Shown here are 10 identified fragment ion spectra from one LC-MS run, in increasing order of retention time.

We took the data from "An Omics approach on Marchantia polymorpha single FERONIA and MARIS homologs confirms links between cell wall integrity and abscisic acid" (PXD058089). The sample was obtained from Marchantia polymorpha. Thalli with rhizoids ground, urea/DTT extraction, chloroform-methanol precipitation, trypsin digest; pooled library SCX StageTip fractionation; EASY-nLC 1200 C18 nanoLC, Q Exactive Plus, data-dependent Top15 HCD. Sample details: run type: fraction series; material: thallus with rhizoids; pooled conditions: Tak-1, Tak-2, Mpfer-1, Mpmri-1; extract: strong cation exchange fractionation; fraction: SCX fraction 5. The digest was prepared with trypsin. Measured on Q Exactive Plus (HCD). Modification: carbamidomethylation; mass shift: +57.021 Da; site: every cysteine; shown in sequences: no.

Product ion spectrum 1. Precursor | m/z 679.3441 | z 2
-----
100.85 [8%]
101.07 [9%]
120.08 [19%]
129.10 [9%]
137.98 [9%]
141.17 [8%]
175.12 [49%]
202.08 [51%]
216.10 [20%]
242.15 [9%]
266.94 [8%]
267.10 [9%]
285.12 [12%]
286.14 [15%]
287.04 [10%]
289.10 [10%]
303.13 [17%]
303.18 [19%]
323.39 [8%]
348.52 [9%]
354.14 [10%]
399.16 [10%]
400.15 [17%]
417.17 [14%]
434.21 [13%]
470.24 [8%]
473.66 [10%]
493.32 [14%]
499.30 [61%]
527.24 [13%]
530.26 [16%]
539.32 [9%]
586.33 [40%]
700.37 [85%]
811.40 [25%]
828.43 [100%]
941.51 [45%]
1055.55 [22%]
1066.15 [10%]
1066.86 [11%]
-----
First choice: SNTNLQNSPVQR
How sure: high, 99%
Other contenders: nothing close
Modifications: none; Chemical formula: C54H92N20O21; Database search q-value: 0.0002
Marked peaks: immonium Q = 101.07 | y1 = 175.12 | b2 = 202.08 | int(NT) = 216.10 | int(LQ) = 242.15 | b3-H2O = 285.12 | b3 = 303.13 | y2 = 303.18 | b4-H2O = 399.16 | b4-NH3 = 400.15 | b4 = 417.17 | b5 = 530.26 | y5 = 586.33 | y6 = 700.37 | y7-NH3 = 811.40 | y7 = 828.43 | y8 = 941.51

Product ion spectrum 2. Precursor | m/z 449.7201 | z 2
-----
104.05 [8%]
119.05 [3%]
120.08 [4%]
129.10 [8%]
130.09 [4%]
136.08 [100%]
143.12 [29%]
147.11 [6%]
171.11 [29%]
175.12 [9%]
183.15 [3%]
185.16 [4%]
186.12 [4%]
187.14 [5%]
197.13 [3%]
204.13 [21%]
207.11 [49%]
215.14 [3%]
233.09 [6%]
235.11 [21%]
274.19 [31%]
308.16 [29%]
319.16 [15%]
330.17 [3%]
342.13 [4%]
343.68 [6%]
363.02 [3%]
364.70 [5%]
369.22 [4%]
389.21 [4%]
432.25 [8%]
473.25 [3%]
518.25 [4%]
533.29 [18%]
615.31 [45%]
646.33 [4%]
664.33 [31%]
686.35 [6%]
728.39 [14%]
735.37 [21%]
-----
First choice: YAMTLDGK
How sure: high, 99%
Other contenders: nothing close
Modifications: none; Chemical formula: C39H63N9O13S; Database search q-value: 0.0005
Marked peaks: immonium M = 104.05 | y1-H2O = 129.10 | y1-NH3 = 130.09 | immonium Y = 136.08 | y1 = 147.11 | y2-H2O = 186.12 | int(TL-CO) = 187.14 | int(TL-H2O) = 197.13 | y2 = 204.13 | a2 = 207.11 | int(TL) = 215.14 | int(MT) = 233.09 | b2 = 235.11 | y3 = 319.16 | int(TLD) = 330.17 | y4 = 432.25 | y5 = 533.29 | y6-H2O = 646.33 | y6 = 664.33 | y7 = 735.37
Probably co-isolated: AVLPEDVR, charge 2, m/z 449.75; its peaks: b2 = 171.11 | y1 = 175.12 | y2 = 274.19 | y3 = 389.21 | y4 = 518.25 | y5 = 615.31 | y6 = 728.39

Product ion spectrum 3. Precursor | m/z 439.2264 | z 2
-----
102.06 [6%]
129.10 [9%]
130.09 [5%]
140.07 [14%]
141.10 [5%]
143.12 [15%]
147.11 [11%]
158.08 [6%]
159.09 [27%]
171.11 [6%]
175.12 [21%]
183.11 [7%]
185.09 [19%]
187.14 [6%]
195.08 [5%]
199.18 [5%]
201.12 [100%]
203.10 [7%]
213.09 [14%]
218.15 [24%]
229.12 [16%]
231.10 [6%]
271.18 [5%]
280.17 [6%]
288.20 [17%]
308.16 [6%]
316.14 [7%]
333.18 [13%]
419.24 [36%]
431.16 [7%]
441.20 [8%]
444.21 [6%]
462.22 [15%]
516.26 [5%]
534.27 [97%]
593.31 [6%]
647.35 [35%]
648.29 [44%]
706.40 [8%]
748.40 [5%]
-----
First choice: ETLDMLR
How sure: fairly high, 85%
Other contenders: ETIDMLR - very low, 10%
These differ only by I and L, which have the same mass.
Modifications: none; Chemical formula: C36H64N10O13S
Marked peaks for the first candidate: a1 = 102.06 | y1 = 175.12 | a2 = 203.10 | b2-H2O = 213.09 | b2 = 231.10 | y2-NH3 = 271.18 | y2 = 288.20 | y3 = 419.24 | b4-H2O = 441.20 | y4-H2O = 516.26 | y4 = 534.27 | y5 = 647.35 | y6 = 748.40

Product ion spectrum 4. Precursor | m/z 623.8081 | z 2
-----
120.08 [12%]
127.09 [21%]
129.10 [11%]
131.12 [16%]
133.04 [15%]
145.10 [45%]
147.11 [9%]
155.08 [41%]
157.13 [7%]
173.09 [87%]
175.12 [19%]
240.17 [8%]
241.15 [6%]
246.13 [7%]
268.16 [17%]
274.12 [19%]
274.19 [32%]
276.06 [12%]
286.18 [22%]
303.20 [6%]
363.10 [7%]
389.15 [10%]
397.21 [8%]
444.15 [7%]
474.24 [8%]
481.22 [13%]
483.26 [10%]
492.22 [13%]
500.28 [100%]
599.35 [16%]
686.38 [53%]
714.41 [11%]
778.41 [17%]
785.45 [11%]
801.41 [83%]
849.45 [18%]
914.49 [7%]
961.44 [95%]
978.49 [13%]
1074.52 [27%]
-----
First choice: TALCDSVPEVR
How sure: high, 99%
Other contenders: nothing close
Modifications: only the fixed ones; Chemical formula: C51H87N15O19S; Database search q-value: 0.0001
Marked peaks: immonium C(cam) = 133.04 | a2 = 145.10 | b2-H2O = 155.08 | b2 = 173.09 | y1 = 175.12 | int(LC-CO) = 246.13 | b3-H2O = 268.16 | int(LC) = 274.12 | y2 = 274.19 | int(CD) = 276.06 | b3 = 286.18 | int(CDS) = 363.10 | int(LCD) = 389.15 | y8²⁺ = 481.22 | y4-NH3 = 483.26 | y4 = 500.28 | y5 = 599.35 | y6 = 686.38 | y7 = 801.41 | y8 = 961.44 | y9 = 1074.52

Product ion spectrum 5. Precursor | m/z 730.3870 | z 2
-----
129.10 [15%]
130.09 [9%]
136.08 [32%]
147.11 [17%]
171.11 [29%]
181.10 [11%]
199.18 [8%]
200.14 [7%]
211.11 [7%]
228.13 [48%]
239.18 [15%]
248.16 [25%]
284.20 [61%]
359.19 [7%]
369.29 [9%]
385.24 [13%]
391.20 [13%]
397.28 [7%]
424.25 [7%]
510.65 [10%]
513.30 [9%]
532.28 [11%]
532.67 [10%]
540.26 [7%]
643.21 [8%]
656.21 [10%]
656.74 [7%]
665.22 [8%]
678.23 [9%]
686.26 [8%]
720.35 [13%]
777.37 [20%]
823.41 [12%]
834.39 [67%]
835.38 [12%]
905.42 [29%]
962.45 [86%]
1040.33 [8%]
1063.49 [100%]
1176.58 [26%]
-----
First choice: VAIITGAGGGMGSAAAR
How sure: high, 99%
Other contenders: nothing close
Modifications: none; Chemical formula: C60H106N20O20S; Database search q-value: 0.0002
Marked peaks: b2 = 171.11 | b3 = 284.20 | a4 = 369.29 | int(IITG) = 385.24 | b4 = 397.28 | y6 = 532.28 | y8 = 720.35 | y9 = 777.37 | y10 = 834.39 | y11 = 905.42 | y12 = 962.45 | y13 = 1063.49 | y14 = 1176.58

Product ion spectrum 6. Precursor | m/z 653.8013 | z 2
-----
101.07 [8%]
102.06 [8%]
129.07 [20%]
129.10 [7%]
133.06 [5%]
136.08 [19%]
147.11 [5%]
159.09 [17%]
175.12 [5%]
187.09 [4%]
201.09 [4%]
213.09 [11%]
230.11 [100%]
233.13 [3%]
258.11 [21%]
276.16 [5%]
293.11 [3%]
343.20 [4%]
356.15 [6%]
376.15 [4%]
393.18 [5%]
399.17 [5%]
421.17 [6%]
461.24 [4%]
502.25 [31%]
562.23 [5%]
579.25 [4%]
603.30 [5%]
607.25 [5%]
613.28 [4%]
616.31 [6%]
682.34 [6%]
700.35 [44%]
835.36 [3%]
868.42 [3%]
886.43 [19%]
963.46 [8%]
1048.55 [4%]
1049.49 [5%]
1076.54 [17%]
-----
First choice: GAEYWPTPEEK
How sure: high, 99%
Other contenders: nothing close
Modifications: none; Chemical formula: C60H83N13O20; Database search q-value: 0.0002
Marked peaks: a2 = 101.07 | immonium E = 102.06 | b2 = 129.07 | y1-H2O = 129.10 | immonium Y = 136.08 | y1 = 147.11 | immonium W = 159.09 | int(AE) = 201.09 | a3 = 230.11 | b3 = 258.11 | y2 = 276.16 | int(EY) = 293.11 | int(PEE) = 356.15 | a4 = 393.18 | b4 = 421.17 | y4 = 502.25 | a5 = 579.25 | y5 = 603.30 | b5 = 607.25 | y6-H2O = 682.34 | y6 = 700.35 | y7-H2O = 868.42 | y7 = 886.43 | y8 = 1049.49

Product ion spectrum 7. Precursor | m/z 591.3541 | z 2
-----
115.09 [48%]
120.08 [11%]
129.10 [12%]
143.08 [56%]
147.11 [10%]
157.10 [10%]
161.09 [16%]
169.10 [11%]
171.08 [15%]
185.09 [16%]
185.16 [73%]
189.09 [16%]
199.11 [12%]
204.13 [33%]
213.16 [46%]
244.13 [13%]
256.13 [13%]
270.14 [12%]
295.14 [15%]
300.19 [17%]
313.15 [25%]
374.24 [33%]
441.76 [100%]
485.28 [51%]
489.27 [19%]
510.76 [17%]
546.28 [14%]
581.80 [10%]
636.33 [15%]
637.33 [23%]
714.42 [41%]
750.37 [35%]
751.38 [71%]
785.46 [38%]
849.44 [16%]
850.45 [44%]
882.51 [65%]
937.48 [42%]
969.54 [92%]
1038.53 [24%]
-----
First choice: VISPAGQQLLR
How sure: fairly high, 90%
Other contenders: nothing close
Modifications: none; Chemical formula: C52H92N16O15; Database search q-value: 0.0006
Marked peaks: int(SP-CO) = 157.10 | int(PA) = 169.10 | int(SP) = 185.09 | a2 = 185.16 | b2 = 213.16 | int(SPA) = 256.13 | b3 = 300.19 | int(SPAG) = 313.15 | y8²⁺ = 441.76 | y9²⁺ = 485.28 | b7-NH3 = 636.33 | y6 = 714.42 | y7 = 785.46 | y8 = 882.51 | y9 = 969.54
Probably co-isolated: AATSVNFDGLGK, charge 2, m/z 590.30; its peaks: b2 = 143.08 | y1 = 147.11 | y2 = 204.13 | b3 = 244.13 | y4 = 374.24 | y5 = 489.27 | y7 = 750.37 | y8 = 849.44

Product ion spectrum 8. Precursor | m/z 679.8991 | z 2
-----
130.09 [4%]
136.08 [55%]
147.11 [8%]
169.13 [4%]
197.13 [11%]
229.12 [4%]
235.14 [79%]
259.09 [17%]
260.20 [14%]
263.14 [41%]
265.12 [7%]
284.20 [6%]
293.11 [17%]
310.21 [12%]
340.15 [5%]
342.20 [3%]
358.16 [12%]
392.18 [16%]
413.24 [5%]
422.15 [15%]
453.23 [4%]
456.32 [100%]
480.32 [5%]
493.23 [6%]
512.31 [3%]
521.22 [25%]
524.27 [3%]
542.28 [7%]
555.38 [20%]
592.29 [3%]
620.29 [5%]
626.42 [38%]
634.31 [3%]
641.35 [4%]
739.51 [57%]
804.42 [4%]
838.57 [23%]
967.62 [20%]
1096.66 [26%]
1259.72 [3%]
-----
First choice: VYEEVLAVPVIK
How sure: high, 99%
Other contenders: nothing close
Modifications: none; Chemical formula: C65H107N13O18; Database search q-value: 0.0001
Marked peaks: y1-NH3 = 130.09 | immonium Y = 136.08 | y1 = 147.11 | int(VP-CO) = 169.13 | int(VP) = 197.13 | int(EV) = 229.12 | a2 = 235.14 | int(EE) = 259.09 | y2 = 260.20 | b2 = 263.14 | int(YE-CO) = 265.12 | int(VLA) = 284.20 | int(YE) = 293.11 | int(PVI) = 310.21 | int(EEV-H2O) = 340.15 | int(EVL) = 342.20 | int(EEV) = 358.16 | b3 = 392.18 | int(EVLA) = 413.24 | int(YEE) = 422.15 | y4 = 456.32 | a4 = 493.23 | b4 = 521.22 | y5 = 555.38 | b5 = 620.29 | y6 = 626.42 | y7 = 739.51 | b7 = 804.42 | y8 = 838.57 | y9 = 967.62 | y10 = 1096.66 | y11 = 1259.72

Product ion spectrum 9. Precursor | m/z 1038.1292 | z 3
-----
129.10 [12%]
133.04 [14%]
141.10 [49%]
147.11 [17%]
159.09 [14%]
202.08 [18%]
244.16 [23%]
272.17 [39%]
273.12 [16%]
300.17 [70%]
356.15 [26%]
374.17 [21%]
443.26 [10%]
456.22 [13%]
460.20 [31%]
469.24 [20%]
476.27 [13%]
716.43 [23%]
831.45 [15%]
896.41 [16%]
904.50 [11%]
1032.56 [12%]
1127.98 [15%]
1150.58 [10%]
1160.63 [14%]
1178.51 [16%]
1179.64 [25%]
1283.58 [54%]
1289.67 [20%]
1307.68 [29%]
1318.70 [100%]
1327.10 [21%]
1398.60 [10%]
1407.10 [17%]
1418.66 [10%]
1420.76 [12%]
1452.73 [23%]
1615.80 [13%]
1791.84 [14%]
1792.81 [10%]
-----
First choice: IWCSPLTSDTCPFEDDDEIDGADKVVK
How sure: fairly high, 90%
Other contenders: nothing close
Modifications: only the fixed ones; Chemical formula: C133H202N32O50S2; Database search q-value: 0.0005
Marked peaks: y1-H2O = 129.10 | immonium C(cam) = 133.04 | y1 = 147.11 | immonium W = 159.09 | a2 = 272.17 | b2 = 300.17 | b3 = 460.20 | y7 = 716.43 | y8 = 831.45 | y16²⁺ = 896.41 | y20²⁺ = 1127.98 | y21²⁺ = 1178.51 | y23²⁺ = 1283.58 | y24²⁺ = 1327.10 | y25-NH3²⁺ = 1398.60 | y25²⁺ = 1407.10 | y13 = 1418.66 | y16 = 1791.84
Probably co-isolated: ATESAYYEFDQLTLAQPK, charge 2, m/z 1038.00; its peaks: y2 = 244.16 | y4 = 443.26 | y10 = 1160.63 | y11 = 1289.67 | y12 = 1452.73 | y13 = 1615.80

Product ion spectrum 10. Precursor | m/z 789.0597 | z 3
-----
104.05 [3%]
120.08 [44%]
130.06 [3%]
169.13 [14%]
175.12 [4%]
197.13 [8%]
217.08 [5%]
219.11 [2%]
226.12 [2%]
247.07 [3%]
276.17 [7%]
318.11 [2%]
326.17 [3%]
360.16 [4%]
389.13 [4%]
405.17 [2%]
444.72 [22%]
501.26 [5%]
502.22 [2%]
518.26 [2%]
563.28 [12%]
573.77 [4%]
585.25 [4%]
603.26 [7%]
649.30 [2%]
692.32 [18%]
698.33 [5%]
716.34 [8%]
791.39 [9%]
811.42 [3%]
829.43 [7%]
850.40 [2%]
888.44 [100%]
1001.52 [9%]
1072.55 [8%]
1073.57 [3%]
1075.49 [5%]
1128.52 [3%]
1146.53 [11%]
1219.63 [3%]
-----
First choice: TDGDTIIIMDAFALPVEGTETR
How sure: high, 99%
Other contenders: nothing close
Modifications: none; Chemical formula: C102H165N25O37S; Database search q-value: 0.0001
Marked peaks: immonium M = 104.05 | immonium F = 120.08 | int(PV-CO) = 169.13 | y1 = 175.12 | int(PV) = 197.13 | b2 = 217.08 | int(AF) = 219.11 | int(MD) = 247.07 | y2 = 276.17 | int(MDA) = 318.11 | int(PVE) = 326.17 | int(IMD) = 360.16 | b4 = 389.13 | int(DAFA) = 405.17 | y8²⁺ = 444.72 | y9²⁺ = 501.26 | y5 = 563.28 | b6-H2O = 585.25 | b6 = 603.26 | y6 = 692.32 | b7-H2O = 698.33 | b7 = 716.34 | y7 = 791.39 | b8-H2O = 811.42 | b8 = 829.43 | y8 = 888.44 | y9 = 1001.52 | y10 = 1072.55 | b10 = 1075.49 | b11-H2O = 1128.52 | b11 = 1146.53 | y11 = 1219.63